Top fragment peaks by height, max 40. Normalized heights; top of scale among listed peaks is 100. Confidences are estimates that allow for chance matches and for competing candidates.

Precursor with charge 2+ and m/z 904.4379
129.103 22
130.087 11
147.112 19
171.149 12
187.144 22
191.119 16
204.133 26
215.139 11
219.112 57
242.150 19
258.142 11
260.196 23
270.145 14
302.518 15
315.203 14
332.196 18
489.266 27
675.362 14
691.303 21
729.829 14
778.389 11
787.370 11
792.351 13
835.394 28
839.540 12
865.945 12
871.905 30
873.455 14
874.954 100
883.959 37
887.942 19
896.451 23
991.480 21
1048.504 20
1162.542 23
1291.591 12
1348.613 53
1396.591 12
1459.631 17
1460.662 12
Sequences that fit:
  FAIQGENGGVC(cam)SVNDLK | 99%
Monoisotopic mass: 1806.8570 Da
Mass error: +2.3 ppm
Matched intensity: 48%
Cleavages seen: 12 of 16
Measured neutral mass: 1806.861 Da
Matched peaks:
ion	m/z
y1-H2O	129.103
y1-NH3	130.087
y1	147.112
a2	191.119
b2	219.112
int. IQ	242.150
y2	260.196
b3	332.196
y4	489.266
y6	675.362
y14-H2O^2+	729.829
y7	835.394
y9	991.480
y10	1048.504
y11	1162.542
y12	1291.591
y13	1348.613
y14-NH3	1459.631

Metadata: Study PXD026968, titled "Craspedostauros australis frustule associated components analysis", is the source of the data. Sample: Craspedostauros australis. The sample: material: frustule (cell wall) extract. The protein sample was treated with trypsin for digestion. The measurements were made on Q Exactive HF.